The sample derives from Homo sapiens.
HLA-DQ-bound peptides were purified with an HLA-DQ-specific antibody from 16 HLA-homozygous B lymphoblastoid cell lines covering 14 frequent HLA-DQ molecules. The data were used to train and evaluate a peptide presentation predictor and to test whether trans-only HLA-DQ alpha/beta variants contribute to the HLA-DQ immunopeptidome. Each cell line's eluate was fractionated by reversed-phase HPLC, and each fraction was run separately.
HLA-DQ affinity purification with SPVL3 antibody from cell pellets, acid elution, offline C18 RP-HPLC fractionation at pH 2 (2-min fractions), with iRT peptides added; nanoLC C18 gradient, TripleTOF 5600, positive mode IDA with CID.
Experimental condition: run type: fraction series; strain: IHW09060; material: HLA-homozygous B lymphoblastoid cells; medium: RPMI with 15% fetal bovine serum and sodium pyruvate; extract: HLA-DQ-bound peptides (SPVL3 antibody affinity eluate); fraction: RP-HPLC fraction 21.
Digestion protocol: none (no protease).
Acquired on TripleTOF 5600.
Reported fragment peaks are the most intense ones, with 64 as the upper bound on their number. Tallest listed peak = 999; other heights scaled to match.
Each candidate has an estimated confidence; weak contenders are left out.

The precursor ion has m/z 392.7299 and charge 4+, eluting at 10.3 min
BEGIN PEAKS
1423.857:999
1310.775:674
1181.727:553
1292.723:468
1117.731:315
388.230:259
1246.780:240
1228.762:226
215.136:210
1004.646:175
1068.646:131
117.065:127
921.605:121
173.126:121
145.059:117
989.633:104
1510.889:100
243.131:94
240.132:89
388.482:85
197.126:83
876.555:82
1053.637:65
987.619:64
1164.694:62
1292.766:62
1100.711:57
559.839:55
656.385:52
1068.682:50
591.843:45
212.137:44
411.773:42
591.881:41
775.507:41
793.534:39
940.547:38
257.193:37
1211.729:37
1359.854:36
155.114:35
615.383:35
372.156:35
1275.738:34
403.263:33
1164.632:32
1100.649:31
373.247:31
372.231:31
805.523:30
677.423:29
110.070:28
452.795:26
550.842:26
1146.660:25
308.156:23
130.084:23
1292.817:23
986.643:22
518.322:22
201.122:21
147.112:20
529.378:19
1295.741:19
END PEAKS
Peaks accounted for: y1 +K = 147.112, y4 +RLL = 529.378, y6 2+ +HR = 411.773, y7 +V = 921.605, y8 +M[Oxidation] = 1068.646, y9 +L = 1181.727, y10 +E = 1310.775, y11 +L = 1423.857, y12 +S = 1510.889, b2 +GS = 145.059, y1-NH3 = 130.084, y6-NH3 = 805.523, y6-NH3 2+ = 403.263, y7-NH3 2+ = 452.795, y8-CH4SO = 1004.646, y9-CH4SO = 1117.731, y9-NH3 = 1164.694, y10-CH4SO = 1246.780, y10-H2O = 1292.766, y11-CH4SO = 1359.854, b3-H2O = 240.132, a2 = 117.065, prec-H2O 4+ = 388.230, prec-NH3 4+ = 388.482, int(SL-CO) = 173.126, int(SL) = 201.122, int(LE-CO) = 215.136, int(LE) = 243.131, imm H = 110.070
Match: GSLELM[Oxidation]VHRRLLK - 99%
Formula: C68H122N22O18S; Calculated mass: 1566.9028 Da; Precursor error: -7.8 ppm; Explained intensity: 70%; Cleavages seen: 9 of 12; Protein match: Lysosomal alpha-mannosidase (MAN2B1, O00754); Protein positions: 807-819; Order not fixed by the main ion series: H8-R9, R10-L12